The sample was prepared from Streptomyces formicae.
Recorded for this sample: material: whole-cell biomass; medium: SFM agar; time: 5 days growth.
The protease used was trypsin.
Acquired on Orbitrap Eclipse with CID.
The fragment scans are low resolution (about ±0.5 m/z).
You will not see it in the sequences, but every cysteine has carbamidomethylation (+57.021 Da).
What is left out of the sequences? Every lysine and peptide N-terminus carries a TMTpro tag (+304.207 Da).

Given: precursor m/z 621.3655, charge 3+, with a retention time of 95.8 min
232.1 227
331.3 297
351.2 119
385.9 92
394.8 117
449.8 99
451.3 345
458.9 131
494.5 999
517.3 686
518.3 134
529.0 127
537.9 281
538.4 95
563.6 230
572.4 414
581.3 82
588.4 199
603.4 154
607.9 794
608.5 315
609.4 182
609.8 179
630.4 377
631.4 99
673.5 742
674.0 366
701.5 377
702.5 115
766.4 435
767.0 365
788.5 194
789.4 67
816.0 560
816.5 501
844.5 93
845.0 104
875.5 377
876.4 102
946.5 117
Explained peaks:
mz,ion
232.1,y2 +GR
331.3,y3 +V
517.3,y4 +W
630.4,y5 +L
394.8,y7^2+ +SA
875.5,y8 +S
946.5,y9 +A
588.4,b3 +IAV
494.5,b7^2+
673.5,b11^2+
766.4,b12^2+ +W
816.0,b13^2+ +V
845.0,b14^2+ +G
607.9,b10-H2O^2+
351.2,y6^2+ or b4^2+
529.0,b8-H2O^2+ or y10-H2O^2+
537.9,y10^2+ or b8^2+
572.4,b9-H2O^2+ or y11-H2O^2+
581.3,y11^2+ or b9^2+
701.5,b4 or y6
788.5,b5 or y7
518.3,y4 isotope
631.4,y5 isotope
876.4,y8 isotope
First choice: IAVLSQASSALWVGR
Confidence: 99%
Mods: only the fixed ones; Calculated mass: 1861.0746 Da; Mass error: +0.0 ppm; Explained intensity: 71%; Bonds covered: 9 of 14; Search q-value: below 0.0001; From protein: Uncharacterized protein (KY5_6409c, A0A291QIS1); Location: 236-250; Neutral mass: 1861.075 Da; Residues the ladder does not order: I1-V3, L4-Q6, S9-A10